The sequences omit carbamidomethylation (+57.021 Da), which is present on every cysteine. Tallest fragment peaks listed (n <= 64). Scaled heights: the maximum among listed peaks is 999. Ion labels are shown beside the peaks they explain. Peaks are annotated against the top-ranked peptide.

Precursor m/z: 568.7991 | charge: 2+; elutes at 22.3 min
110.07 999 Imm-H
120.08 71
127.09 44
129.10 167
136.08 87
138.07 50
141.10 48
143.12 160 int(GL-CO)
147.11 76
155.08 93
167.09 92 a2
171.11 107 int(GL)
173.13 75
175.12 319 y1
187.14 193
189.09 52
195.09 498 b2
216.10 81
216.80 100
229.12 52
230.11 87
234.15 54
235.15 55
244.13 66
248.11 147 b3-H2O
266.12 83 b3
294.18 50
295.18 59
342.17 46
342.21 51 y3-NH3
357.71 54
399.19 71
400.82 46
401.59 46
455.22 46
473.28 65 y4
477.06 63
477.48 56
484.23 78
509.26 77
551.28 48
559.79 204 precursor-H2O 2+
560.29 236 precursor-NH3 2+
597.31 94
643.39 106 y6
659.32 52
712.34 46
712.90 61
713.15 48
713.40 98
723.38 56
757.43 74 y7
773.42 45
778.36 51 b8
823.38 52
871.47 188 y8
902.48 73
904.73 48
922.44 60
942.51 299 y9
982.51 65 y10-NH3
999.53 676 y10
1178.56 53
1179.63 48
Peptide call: HGANNGLNLAR (confident)
PTMs: none | Molecular formula: C46H77N19O15 | Calculated mass: 1135.5847 Da | Intensity explained: 59% | Cleavages seen: 8 of 10 | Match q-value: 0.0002 | Protein match: Peroxidase (A0A0F7SN55) | Measured neutral mass: 1135.584 Da

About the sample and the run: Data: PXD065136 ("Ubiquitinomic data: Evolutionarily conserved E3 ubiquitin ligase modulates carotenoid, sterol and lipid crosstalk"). Organism of origin: Phaffia rhodozyma. The sample: strain: CBS 6938; material: cells; time: 12 h culture; extract: K-ε-GG ubiquitin remnant peptide enrichment. Protein cleavage by trypsin. Note that the data were acquired on Q Exactive HF-X with HCD fragmentation.